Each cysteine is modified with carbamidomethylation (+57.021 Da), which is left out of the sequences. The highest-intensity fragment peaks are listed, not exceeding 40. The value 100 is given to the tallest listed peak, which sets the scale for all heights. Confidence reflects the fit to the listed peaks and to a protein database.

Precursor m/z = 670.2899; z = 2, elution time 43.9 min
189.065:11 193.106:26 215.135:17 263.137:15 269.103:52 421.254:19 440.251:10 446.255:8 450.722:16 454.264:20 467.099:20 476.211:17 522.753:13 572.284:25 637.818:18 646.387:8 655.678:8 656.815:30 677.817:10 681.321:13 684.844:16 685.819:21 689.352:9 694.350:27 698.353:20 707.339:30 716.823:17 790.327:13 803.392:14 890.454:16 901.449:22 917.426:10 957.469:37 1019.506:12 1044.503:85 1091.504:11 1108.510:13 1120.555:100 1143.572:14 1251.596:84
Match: GVETYYYDDSK
Certainty: 60%
Interpreted peaks:
- y6, 790.327

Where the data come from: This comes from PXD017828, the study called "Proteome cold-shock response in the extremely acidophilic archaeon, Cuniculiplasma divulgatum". The sample was taken from Cuniculiplasma divulgatum. The sample: strain: S5 (JCM 30642T); material: cells; medium: modified DSMZ medium 88. Digestion: trypsin.